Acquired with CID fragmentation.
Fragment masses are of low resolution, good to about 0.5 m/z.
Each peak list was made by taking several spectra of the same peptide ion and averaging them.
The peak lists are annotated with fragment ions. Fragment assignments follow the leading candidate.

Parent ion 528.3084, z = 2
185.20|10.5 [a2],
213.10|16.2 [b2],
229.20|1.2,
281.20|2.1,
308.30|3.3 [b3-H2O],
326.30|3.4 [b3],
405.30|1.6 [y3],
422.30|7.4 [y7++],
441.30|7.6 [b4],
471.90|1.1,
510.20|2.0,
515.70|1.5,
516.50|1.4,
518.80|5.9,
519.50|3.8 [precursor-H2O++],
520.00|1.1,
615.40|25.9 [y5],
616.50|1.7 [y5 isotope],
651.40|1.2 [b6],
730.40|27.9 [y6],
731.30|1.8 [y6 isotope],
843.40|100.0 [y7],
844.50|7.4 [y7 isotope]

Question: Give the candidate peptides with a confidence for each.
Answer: LVIDPLTER
Probability: 99%

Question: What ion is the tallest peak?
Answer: That peak, m/z 843.40, is y7: the last 7 residues (IDPLTER), charge 1+.